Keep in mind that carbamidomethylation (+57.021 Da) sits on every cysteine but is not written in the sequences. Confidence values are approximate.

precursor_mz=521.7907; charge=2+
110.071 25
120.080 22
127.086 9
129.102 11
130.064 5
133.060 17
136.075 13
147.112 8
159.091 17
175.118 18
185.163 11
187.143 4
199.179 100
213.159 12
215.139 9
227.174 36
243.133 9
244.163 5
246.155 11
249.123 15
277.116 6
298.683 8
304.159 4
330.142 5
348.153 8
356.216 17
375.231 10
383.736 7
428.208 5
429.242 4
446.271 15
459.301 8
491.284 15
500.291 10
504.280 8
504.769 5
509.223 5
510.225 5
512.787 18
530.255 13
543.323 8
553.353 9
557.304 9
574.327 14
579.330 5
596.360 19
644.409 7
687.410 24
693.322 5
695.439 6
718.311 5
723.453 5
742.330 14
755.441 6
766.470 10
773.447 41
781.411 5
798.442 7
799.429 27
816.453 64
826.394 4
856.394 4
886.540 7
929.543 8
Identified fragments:
175.118,y1 +R
459.301,y3 +LK[Carbamyl]
596.360,y4 +H
298.683,y4²⁺
766.470,y6 +AV
383.736,y6²⁺
277.116,b2 +EF
348.153,b3 +A
579.330,y4-NH3
330.142,b3-H2O
249.123,a2
512.787,p-H2O²⁺
110.071,imm. H
120.080,imm. F
Peptide: EFAVHLK[Carbamyl]R [0.65]
Neutral mass: 1041.567 Da

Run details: The sample was sourced from Homo sapiens. Sample conditions: material: colon biopsy tissue; clinical group: severe ulcerative colitis; treatment: none (no infliximab history). Proteins were subjected to digestion with trypsin. The spectra come from Orbitrap Exploris 480, and fragmentation was by HCD.